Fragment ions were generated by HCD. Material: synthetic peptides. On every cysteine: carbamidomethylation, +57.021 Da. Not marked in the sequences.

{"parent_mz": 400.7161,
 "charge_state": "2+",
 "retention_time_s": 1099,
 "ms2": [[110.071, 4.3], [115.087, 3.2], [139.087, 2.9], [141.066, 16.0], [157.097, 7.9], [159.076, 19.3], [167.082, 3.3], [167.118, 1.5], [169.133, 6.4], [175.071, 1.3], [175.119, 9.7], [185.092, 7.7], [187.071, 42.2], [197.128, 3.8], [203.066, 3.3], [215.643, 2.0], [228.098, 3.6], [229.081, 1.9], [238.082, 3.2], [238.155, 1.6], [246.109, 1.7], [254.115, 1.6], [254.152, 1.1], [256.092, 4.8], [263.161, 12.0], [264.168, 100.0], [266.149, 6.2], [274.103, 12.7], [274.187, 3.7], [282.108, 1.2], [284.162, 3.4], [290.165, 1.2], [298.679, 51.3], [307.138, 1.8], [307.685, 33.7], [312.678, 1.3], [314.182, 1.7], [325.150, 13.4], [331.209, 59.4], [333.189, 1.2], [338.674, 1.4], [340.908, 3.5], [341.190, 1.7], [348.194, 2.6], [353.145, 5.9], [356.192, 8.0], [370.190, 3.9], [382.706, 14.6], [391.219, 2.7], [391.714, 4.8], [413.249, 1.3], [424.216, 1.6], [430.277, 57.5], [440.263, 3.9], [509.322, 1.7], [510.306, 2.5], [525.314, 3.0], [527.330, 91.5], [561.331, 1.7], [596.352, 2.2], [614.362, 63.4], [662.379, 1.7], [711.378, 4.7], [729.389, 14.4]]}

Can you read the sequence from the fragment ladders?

The precursor ion (m/z 400.7161, charge 2+) has a neutral mass of 799.418 Da.

Reading the y ions from the C-terminus, with water plus a proton (19.018) as the start:
y1 175.119: +156.101 = R
y2 274.187: +99.068 = V
y3 331.209: +57.022 = G
y4 430.277: +99.068 = V
y5 527.330: +97.053 = P
y6 614.362: +87.032 = S
y7 729.389: +115.027 = D
Step from the last y ion to MH+: 71.04 = A

Reading the b ions from the N-terminus, with a proton (1.007) as the start:
b? 187.071: +186.064 = a gap (could be W, or A + D, or E + G, in either order)
b? 274.103: +87.032 = S

Calculated mass 799.419 Da; matched peptide ADSPVGVR.

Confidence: firm
Peaks accounted for: 175.119 [y1+]; 274.187 [y2+]; 331.209 [y3+]; 430.277 [y4+]; 215.643 [y4++]; 527.330 [y5+]; 264.168 [y5++]; 614.362 [y6+]; 307.685 [y6++]; 729.389 [y7+]; 187.071 [b2+]; 274.103 [b3+]; 314.182 [y3-NH3+]; 413.249 [y4-NH3+]; 510.306 [y5-NH3+]; 596.352 [y6-H2O+]; 298.679 [y6-H2O++]; 711.378 [y7-H2O+]; 356.192 [y7-H2O++]; 256.092 [b3-H2O+]; 353.145 [b4-H2O+]; 159.076 [a2+]; 246.109 [a3+]; 391.714 [parent-H2O++]; 157.097 [int VG]; 167.082 [int SP-H2O]; 169.133 [int PV-CO]; 175.071 [int DS-CO]; 185.092 [int SP]; 197.128 [int PV]; 203.066 [int DS]; 254.152 [int PVG]; 266.149 [int SPV-H2O]; 284.162 [int SPV]